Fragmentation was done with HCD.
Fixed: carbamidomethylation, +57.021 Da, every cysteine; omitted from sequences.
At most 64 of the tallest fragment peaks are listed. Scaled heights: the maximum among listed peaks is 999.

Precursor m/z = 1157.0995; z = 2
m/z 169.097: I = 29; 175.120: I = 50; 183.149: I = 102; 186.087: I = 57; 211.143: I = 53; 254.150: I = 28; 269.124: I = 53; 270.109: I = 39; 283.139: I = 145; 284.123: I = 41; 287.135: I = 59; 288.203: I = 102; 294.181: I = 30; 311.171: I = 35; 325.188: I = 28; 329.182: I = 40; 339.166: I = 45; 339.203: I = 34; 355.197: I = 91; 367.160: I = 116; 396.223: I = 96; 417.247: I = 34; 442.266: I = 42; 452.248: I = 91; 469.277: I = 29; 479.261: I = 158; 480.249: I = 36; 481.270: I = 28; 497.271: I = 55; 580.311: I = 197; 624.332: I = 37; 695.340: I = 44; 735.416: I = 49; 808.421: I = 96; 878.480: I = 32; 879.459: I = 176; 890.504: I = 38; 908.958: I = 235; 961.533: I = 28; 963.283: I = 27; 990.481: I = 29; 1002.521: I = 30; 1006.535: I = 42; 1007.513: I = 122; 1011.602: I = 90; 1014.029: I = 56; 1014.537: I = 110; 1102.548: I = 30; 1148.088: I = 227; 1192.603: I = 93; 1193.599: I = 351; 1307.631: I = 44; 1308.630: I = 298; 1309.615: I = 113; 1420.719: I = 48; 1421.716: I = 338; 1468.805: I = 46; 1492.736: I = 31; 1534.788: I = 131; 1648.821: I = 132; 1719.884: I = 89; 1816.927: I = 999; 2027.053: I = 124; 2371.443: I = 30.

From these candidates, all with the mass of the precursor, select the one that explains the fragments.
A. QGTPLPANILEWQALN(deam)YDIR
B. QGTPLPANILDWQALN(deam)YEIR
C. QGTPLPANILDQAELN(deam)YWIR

B

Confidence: 0.99
Fragment annotation: {"169.097": "internal PA", "175.120": "y1", "183.149": "internal PL-CO", "186.087": "b2", "211.143": "internal PL", "269.124": "b3-H2O", "270.109": "b3-NH3", "283.139": "internal PAN", "287.135": "b3", "288.203": "y2", "367.160": "b4-NH3", "396.223": "internal LPAN", "417.247": "y3", "469.277": "a5", "479.261": "b5-H2O", "480.249": "b5-NH3", "497.271": "b5", "580.311": "y4", "624.332": "internal PANILD", "695.340": "y5", "808.421": "y6", "879.459": "y7", "908.958": "y15++", "990.481": "y8-NH3", "1007.513": "y8", "1014.029": "y17++", "1014.537": "y17++ iso1", "1148.088": "parent-H2O++", "1193.599": "y9", "1308.630": "y10", "1421.716": "y11", "1534.788": "y12", "1648.821": "y13", "1719.884": "y14", "1816.927": "y15", "2027.053": "y17"}